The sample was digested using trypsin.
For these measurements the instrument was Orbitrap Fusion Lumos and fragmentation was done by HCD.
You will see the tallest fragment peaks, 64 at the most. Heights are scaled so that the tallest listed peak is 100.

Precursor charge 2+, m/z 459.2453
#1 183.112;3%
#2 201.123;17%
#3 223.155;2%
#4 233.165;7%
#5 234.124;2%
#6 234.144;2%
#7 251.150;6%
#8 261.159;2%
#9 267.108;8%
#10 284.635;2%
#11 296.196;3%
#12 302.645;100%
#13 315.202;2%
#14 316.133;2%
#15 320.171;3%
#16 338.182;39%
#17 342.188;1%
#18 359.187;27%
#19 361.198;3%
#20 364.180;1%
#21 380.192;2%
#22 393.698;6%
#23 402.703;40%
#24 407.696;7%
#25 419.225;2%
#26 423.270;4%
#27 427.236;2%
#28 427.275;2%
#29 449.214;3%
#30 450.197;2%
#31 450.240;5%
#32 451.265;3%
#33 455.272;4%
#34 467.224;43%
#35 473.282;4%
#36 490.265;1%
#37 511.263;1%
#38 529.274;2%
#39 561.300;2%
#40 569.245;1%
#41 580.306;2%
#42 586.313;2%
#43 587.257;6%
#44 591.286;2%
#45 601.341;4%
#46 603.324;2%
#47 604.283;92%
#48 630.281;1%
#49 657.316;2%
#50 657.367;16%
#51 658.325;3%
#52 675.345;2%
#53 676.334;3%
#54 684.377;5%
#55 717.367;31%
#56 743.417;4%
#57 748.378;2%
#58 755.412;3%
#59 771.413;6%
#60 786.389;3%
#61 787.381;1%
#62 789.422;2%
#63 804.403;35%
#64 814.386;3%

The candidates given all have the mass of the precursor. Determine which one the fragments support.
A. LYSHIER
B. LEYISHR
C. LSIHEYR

Candidate C.

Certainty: almost certain
Labelled peaks: 338.182 y2; 467.224 y3; 604.283 y4; 302.645 y4 2+; 717.367 y5; 359.187 y5 2+; 804.403 y6; 402.703 y6 2+; 201.123 b2; 451.265 b4; 580.306 b5; 320.171 y2-H2O; 449.214 y3-H2O; 450.197 y3-NH3; 587.257 y4-NH3; 786.389 y6-H2O; 393.698 y6-H2O 2+; 183.112 b2-H2O; 296.196 b3-H2O; 423.270 a4; 450.240 precursor-H2O 2+; 223.155 internal IH-CO; 251.150 internal IH; 267.108 internal HE; 380.192 internal IHE